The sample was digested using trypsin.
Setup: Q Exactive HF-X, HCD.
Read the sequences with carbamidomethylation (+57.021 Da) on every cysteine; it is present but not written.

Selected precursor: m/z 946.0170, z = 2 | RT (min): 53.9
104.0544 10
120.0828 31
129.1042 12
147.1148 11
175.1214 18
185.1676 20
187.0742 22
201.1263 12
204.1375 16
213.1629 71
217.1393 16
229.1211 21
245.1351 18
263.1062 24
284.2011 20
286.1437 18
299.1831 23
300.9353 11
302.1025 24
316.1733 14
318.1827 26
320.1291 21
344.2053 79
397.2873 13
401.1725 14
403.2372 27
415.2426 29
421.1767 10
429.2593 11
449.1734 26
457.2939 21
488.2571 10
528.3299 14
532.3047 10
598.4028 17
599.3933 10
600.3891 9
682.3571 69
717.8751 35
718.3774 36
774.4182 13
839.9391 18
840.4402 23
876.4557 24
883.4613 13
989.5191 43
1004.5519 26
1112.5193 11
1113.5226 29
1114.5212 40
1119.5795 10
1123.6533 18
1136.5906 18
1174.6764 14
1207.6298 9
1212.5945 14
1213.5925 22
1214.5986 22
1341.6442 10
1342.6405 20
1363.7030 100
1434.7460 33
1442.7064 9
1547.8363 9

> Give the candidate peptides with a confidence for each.
VLMIAPFDKGTLSDVER
How sure: 0.99

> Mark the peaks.
104.0544 = M immonium, 120.0828 = F immonium, 175.1214 = y1, 185.1676 = a2, 201.1263 = int(LS), 213.1629 = b2, 217.1393 = int(LM-CO), 229.1211 = int(VE), 245.1351 = int(LM), 263.1062 = int(FD), 316.1733 = int(MIA), 344.2053 = b3, 403.2372 = y3, 429.2593 = int(LMIA), 457.2939 = b4, 488.2571 = int(PFDK), 528.3299 = b5, 682.3571 = y12^2, 717.8751 = y13^2, 718.3774 = y6, 774.4182 = y14^2, 839.9391 = y15^2, 840.4402 = y15^2+i, 876.4557 = y8, 1004.5519 = y9, 1119.5795 = y10, 1363.7030 = y12, 1434.7460 = y13, 1547.8363 = y14

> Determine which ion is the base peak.
The identity of the m/z 1363.7030 peak is y12: the last 12 residues (PFDKGTLSDVER), charge 1+.

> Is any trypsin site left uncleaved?
Cleavage did not occur after K9; the total is 1.

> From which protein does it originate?
Ribosome-recycling factor (frr, A0A1D2L3J1, Brochothrix thermosphacta), residues 64 to 80.

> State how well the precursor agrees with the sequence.
The calculated m/z equals 946.0033; accordingly, the error equals +14.5 ppm.